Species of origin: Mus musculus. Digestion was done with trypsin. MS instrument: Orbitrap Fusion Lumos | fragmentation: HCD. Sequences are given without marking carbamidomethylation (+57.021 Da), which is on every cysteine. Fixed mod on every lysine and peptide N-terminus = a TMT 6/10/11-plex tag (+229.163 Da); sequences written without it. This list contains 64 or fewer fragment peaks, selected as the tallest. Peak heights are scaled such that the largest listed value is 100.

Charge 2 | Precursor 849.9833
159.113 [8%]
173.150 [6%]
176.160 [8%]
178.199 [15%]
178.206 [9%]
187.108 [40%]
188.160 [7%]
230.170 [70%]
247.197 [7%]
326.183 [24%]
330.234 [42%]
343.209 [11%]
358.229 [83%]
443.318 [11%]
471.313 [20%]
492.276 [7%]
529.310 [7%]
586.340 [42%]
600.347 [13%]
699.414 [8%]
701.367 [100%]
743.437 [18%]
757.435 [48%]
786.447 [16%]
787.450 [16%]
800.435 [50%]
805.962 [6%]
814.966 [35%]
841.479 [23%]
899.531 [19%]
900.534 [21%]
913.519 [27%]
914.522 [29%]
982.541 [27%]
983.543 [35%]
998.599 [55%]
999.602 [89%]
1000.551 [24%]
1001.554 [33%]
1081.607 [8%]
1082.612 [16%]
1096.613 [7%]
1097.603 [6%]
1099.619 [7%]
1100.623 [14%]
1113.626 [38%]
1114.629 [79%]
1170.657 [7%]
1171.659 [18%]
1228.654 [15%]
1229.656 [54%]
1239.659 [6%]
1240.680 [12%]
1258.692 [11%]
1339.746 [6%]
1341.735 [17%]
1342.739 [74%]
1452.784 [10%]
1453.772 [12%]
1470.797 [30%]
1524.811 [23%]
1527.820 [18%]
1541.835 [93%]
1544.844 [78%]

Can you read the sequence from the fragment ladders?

The neutral mass is 1697.952 Da for the 2+ precursor at m/z 849.9833.

y ions: C-terminus first, starting mass water plus a proton (19.018):
y2 187.108: +168.090 = a gap consistent with A + P
y3 343.209: +156.101 = R
y5 529.310: +186.101 = a gap consistent with S + V
y6 600.347: +71.037 = A
y7 699.414: +99.067 = V
y8 786.447: +87.033 = S
y9 899.531: +113.084 = L/I
y10 998.599: +99.068 = V
y11 1113.626: +115.027 = D
y12 1228.654: +115.028 = D
y13 1341.735: +113.081 = L/I
Remaining mass between the last y ion and MH+: 357.22 = Q with the terminal +229.16

b series from the N-terminal end, starting value H+ (1.007):
b1 358.229: +357.222 = Q with the terminal +229.16
b2 471.313: +113.084 = L/I
b3 586.340: +115.027 = D
b4 701.367: +115.027 = D
b5 800.435: +99.068 = V
b6 913.519: +113.084 = L/I
b7 1000.551: +87.032 = S
b8 1099.619: +99.068 = V
b9 1170.657: +71.038 = A

So far the sequence reads QLDDVLSVA(186.101 Da)R(168.090 Da), with masses in place of the unread parts. L = Leu or Ile.

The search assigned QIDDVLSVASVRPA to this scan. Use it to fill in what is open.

Gap 186.101 -> SV (186.100)
Gap 168.090 -> PA (168.090)
Peptide mass: 1697.951 Da (calculated).

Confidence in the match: firm, 99%
Assigned peaks: 701.367 b4, 358.229 b1, 230.170 whole tag, 998.599 y10, 800.435 b5, 330.234 a1, 586.340 b3, 187.108 y2, 1113.626 y11, 914.522 b6 M+1, 982.541 b7-H2O, 913.519 b6, 1000.551 b7, 326.183 y3-NH3, 900.534 y9 M+1, 471.313 b2, 899.531 y9, 1341.735 y13, 787.450 y8 M+1, 786.447 y8, 1228.654 y12, 600.347 y6, 443.318 a2, 343.209 y3, 1081.607 b8-H2O, 699.414 y7, 1099.619 b8, 529.310 y5, 1170.657 b9